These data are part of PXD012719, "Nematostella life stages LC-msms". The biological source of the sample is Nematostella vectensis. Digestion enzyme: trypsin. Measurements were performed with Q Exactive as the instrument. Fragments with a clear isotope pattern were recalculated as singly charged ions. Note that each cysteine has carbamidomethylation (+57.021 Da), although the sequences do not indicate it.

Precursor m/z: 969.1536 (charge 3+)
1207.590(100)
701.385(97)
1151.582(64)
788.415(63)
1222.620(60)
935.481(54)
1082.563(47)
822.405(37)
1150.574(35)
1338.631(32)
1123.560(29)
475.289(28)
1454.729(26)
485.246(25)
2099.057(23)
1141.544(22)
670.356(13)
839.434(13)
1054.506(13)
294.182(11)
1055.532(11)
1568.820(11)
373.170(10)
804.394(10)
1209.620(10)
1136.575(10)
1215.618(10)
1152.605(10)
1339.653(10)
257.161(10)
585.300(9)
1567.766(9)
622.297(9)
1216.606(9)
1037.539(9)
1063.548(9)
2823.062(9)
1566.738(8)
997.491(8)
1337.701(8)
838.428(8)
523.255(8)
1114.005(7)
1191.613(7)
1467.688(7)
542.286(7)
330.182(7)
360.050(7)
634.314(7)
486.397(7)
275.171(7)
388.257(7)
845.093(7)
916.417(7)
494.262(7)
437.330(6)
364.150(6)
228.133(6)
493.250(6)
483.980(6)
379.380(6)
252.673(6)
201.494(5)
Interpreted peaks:
257.161 → y2-H2O
275.171 → y2
373.170 → int(SAVD)
388.257 → y3
475.289 → y4
485.246 → b8^2
493.250 → b4
585.300 → b10^2
622.297 → b5
670.356 → b12^2
701.385 → y6
788.415 → y7
804.394 → b7-H2O
822.405 → b7
935.481 → y8
1063.548 → y9
1082.563 → b9
1150.574 → y10
1151.582 → b21^2
1207.590 → y11
1222.620 → b11-H2O
1338.631 → y12
1454.729 → b13
1566.738 → y14
Best candidate: HNQIESLFLSAVDIMGSQFSPESLQK
Reliability: 99%
Elemental formula: C128H201N33O42S | Calculated monoisotopic mass: 2904.4328 Da | Error: +2.1 ppm | Bonds covered: 19 of 25